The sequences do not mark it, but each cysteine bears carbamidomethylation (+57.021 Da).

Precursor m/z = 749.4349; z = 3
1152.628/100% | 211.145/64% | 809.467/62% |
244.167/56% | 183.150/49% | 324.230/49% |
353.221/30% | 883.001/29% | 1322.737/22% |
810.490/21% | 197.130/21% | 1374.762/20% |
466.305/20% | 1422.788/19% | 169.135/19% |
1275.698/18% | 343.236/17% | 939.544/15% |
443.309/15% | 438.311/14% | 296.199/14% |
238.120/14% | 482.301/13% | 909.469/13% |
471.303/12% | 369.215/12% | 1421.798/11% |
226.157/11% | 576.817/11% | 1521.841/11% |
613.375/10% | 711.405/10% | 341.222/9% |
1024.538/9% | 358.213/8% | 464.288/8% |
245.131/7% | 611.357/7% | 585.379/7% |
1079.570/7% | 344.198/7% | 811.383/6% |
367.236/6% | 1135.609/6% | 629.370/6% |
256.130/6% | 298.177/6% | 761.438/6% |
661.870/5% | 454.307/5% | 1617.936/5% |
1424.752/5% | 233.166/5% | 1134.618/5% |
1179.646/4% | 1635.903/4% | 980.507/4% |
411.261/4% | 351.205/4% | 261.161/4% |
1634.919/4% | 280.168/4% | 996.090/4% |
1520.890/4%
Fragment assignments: 244.167 = y2 +PK | 343.236 = y3 +V | 761.438 = y6 +RFD | 1152.628 = y9 +PFF | 576.817 = y9++ | 1322.737 = y11 +GI | 661.870 = y11++ | 1421.798 = y12 +V | 711.405 = y12++ | 1617.936 = y14 +PV | 809.467 = y14++ | 883.001 = y15++ +F | 939.544 = y16++ +L | 996.090 = y17++ +L | 256.130 = b3 +ASP | 369.215 = b4 +L | 482.301 = b5 +L | 629.370 = b6 +F | 226.157 = y2-H2O | 1134.618 = y9-H2O | 1135.609 = y9-NH3 | 238.120 = b3-H2O | 351.205 = b4-H2O | 464.288 = b5-H2O | 611.357 = b6-H2O | 341.222 = a4 | 454.307 = a5 | 169.135 = int. PV-CO | 183.150 = int. PL-CO | 197.130 = int. PV | 211.145 = int. PL | 233.166 = int. LF-CO | 245.131 = int. FP | 261.161 = int. LF | 280.168 = int. SPL-H2O | 296.199 = int. PVV | 298.177 = int. SPL | 324.230 = int. PLL | 344.198 = int. FPV | 353.221 = int. PVVG | 358.213 = int. LFP | 367.236 = int. VGIP | 411.261 = int. SPLL | 466.305 = int. PVVGI | 471.303 = int. PLLF
Suggested sequence: ASPLLFPVVGIPFFRFDVPK (confidence 99%)
PTMs: none
Formula: C113H168N24O24
Calculated mass: 2245.2663 Da
Mass error: +7.4 ppm
Intensity explained: 80%
Precursor neutral mass: 2245.283 Da

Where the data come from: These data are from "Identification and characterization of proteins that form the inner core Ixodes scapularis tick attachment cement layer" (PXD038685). The study's record names Ixodes scapularis and Oryctolagus cuniculus. Laser-captured cement from skin cryosections extracted in urea buffer, reduced (TCEP), alkylated (iodoacetamide), trypsin-digested in solution; nanoflow reversed-phase C18 LC-MS/MS on Easy NanoLC II with Q Exactive, searched against tick and rabbit proteins. Sample details: extract: urea protein extract, trypsin digest. enzyme=trypsin. Analysis was carried out on Q Exactive HF.